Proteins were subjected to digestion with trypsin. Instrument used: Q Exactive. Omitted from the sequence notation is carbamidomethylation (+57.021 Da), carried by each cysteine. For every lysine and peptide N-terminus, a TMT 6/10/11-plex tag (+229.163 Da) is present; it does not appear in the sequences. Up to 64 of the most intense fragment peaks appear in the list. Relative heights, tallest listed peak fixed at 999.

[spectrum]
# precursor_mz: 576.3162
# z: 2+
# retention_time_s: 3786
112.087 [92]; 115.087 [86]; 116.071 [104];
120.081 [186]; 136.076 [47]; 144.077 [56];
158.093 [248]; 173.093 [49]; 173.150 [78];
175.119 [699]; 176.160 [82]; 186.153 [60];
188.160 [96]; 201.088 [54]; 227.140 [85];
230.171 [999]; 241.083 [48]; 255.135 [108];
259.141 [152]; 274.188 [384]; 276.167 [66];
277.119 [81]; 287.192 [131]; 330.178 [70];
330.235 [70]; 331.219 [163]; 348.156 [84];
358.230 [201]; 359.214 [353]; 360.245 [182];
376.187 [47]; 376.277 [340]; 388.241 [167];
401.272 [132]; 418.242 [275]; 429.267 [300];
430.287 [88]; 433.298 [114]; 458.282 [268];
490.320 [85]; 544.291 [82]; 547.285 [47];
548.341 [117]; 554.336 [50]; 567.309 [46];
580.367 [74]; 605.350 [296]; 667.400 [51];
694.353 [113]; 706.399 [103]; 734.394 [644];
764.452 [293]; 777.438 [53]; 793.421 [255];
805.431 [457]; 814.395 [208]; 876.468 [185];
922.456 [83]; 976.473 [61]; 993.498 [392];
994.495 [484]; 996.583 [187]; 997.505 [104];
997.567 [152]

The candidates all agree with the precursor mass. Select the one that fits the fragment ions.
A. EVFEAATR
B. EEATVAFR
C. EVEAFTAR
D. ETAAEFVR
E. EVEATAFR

(A)

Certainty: almost certain
Identified fragments:
112.087	Imm-R-NH3
120.081	Imm-F
158.093	y1-NH3
173.093	internal AT
175.119	y1
201.088	internal EA
230.171	whole tag
259.141	y2-NH3
276.167	y2
277.119	internal FE
330.178	y3-NH3
331.219	a1
348.156	internal FEA
359.214	b1
376.187	internal VFE
418.242	y4
430.287	a2
458.282	b2
547.285	y5
567.309	p-H2O++
605.350	b3
694.353	y6
706.399	a4
734.394	b4
777.438	a5
793.421	y7
805.431	b5
876.468	b6